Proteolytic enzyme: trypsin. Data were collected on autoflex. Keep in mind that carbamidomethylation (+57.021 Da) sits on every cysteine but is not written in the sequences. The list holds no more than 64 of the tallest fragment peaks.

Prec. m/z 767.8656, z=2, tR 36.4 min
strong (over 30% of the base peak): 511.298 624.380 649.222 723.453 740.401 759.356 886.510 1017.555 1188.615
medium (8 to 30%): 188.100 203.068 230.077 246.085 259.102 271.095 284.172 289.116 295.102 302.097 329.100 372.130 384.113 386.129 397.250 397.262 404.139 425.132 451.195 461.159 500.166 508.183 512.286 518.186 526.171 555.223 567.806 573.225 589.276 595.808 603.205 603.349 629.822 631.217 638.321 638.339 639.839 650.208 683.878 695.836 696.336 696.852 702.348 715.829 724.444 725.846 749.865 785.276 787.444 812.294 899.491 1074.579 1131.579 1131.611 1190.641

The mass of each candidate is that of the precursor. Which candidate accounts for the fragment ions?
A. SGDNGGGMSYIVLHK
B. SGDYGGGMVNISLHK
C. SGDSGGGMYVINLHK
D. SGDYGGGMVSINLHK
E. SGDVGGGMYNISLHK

The answer is C. Series b and y, matched ions: 4 for A, 4 for B, 17 for C, 6 for D and 4 for E.

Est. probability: 0.99
Fragment matches: {"284.172": "y2", "397.250": "y3", "511.298": "y4", "624.380": "y5", "723.453": "y6", "886.510": "y7", "1017.555": "y8", "1074.579": "y9", "1131.611": "y10", "1188.615": "y11", "638.321": "y12 2+", "695.836": "y13 2+", "404.139": "b5", "461.159": "b6", "518.186": "b7", "649.222": "b8", "812.294": "b9", "629.822": "y12-NH3 2+", "715.829": "y14-NH3 2+", "386.129": "b5-H2O", "500.166": "b7-H2O", "631.217": "b8-H2O", "759.356": "parent-NH3 2+", "203.068": "int DS", "259.102": "int SGGG", "696.336": "y13 2+ M+1"}